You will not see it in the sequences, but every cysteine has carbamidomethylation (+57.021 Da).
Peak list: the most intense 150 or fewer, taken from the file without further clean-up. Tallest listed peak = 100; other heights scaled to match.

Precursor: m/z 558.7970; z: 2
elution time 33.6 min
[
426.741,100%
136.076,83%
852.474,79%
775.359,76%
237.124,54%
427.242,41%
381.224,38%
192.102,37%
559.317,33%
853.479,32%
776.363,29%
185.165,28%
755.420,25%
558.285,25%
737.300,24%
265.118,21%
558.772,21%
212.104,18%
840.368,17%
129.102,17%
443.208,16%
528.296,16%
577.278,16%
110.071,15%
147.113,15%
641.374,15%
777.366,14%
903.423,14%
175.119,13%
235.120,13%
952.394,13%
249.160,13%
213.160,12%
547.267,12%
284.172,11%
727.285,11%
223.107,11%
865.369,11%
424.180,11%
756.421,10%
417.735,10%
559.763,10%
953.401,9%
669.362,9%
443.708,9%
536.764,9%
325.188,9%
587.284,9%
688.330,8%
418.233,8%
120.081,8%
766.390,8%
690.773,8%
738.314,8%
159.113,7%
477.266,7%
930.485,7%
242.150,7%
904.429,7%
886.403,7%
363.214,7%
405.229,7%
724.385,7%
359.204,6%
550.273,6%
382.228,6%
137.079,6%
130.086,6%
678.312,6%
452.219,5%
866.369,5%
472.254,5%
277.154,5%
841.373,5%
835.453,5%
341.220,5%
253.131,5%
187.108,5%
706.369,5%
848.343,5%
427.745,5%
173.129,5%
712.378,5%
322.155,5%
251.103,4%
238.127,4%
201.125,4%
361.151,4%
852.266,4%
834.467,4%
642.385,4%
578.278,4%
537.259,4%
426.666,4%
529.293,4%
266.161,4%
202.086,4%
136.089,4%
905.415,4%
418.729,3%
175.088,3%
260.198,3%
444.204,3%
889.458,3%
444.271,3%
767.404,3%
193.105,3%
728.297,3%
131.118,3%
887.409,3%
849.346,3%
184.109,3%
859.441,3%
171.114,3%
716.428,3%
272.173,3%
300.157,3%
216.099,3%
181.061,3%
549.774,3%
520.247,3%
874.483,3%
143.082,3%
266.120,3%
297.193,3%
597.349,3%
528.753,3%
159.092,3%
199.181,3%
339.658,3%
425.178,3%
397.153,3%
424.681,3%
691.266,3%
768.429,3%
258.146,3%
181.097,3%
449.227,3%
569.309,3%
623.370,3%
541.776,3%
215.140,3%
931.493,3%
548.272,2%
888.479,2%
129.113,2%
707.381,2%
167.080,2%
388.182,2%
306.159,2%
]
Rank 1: YTPNIFPHK (confidence 99%)
Share of listed intensity explained: 44%
Cleavages seen: 8 of 8
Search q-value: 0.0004
From protein: Inorganic pyrophosphatase 2, mitochondrial (Ppa2, Q91VM9)
Position in protein: 123-131
Organism: Mus musculus
Order taken from the database: none
Interpreted peaks: {"147.113": "y1", "284.172": "y2", "381.224": "y3", "528.296": "y4", "641.374": "y5", "755.420": "y6", "852.474": "y7", "426.741": "y7^2+", "477.266": "y8^2+", "265.118": "b2", "129.102": "y1-18", "130.086": "y1-17", "266.161": "y2-18", "363.214": "y3-18", "835.453": "y7-17", "237.124": "a2", "184.109": "int. PN-28", "212.104": "int. PN", "235.120": "int. PH", "325.188": "int. PNI", "472.254": "int. PNIF", "569.309": "int. PNIFP", "706.369": "int. PNIFPH", "110.071": "imm(H)", "120.081": "imm(F)", "136.076": "imm(Y)", "137.079": "imm(Y) isotope", "238.127": "a2 isotope", "266.120": "b2 isotope", "382.228": "y3 isotope", "427.242": "y7^2+ isotope", "427.745": "y7^2+ 2nd isotope", "756.421": "y6 isotope", "853.479": "y7 isotope"}

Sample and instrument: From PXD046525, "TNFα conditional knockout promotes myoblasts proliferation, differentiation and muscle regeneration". Origin (species): Mus musculus. Sample details: material: primary myoblasts; genotype: floxed control (Tnf flox); time: 2 days differentiation; extract: cytoplasmic protein fraction. The digest was prepared with trypsin. Peptides were fragmented with HCD and the spectra were recorded on Orbitrap Exploris 480.